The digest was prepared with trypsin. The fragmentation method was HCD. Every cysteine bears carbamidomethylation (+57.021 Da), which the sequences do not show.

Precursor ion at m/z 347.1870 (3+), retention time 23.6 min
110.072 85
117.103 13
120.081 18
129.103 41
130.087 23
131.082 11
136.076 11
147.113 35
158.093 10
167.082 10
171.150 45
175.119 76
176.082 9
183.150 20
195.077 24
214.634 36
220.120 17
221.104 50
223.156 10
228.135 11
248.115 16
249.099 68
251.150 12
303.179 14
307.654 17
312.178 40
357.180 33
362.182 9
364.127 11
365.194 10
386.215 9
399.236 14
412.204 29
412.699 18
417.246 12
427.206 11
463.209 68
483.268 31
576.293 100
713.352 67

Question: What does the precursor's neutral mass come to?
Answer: Subtract 1.00728 from the m/z and multiply the result by 3: 1038.539 Da.

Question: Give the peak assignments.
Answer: 110.072 (imm H), 158.093 (y1-NH3), 171.150 (a2), 175.119 (y1), 223.156 (HL-CO internal), 228.135 (VQ internal), 251.150 (HL internal), 303.179 (y2), 357.180 (y5++), 365.194 (VQH internal), 412.699 (y6-NH3++), 463.209 (y3), 576.293 (y4), 713.352 (y5)

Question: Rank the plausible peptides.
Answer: VVQHLCQR
Conf.: 0.99